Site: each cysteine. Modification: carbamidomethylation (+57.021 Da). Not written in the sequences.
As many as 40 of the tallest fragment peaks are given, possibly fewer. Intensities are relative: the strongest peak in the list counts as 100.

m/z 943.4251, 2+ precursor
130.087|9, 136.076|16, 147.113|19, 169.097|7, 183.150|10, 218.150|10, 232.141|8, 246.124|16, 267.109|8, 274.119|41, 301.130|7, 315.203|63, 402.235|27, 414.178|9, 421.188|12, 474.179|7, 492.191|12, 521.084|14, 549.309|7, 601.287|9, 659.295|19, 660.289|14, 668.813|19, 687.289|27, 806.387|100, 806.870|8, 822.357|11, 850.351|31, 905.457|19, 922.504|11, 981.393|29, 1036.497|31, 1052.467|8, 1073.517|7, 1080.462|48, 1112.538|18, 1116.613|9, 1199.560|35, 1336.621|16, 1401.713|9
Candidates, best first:
* SWFEHYMVPCFSPAK (secure, 99%)
Mods: only the fixed ones
Calculated mass: 1884.8327 Da
Share of listed intensity explained: 87%
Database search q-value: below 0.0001
Source protein: Succinylornithine transaminase (astC, Q7N2G7)
Residues: 8-22
Residues whose order the peaks leave open: S1-W2, P9-C10
Fragment assignments:
y1-NH3: 130.087
imm Y: 136.076
y1: 147.113
int(PA): 169.097
y2: 218.150
a2: 246.124
int(EH): 267.109
b2: 274.119
int(HY): 301.130
y3: 315.203
y4: 402.235
int(FEH): 414.178
b3: 421.188
int(PCFS): 492.191
y5: 549.309
a5: 659.295
int(PCFSPA): 660.289
y11++: 668.813
b5: 687.289
y7: 806.387
y13++: 806.870
a6: 822.357
b6: 850.351
y8: 905.457
b7: 981.393
y9: 1036.497
a8: 1052.467
b8: 1080.462
y10: 1199.560
y11: 1336.621

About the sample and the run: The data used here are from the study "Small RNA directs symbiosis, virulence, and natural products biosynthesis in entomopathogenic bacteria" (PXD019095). The sample comes from Photorhabdus laumondii. Digestion was done with trypsin. Instrument: Q Exactive.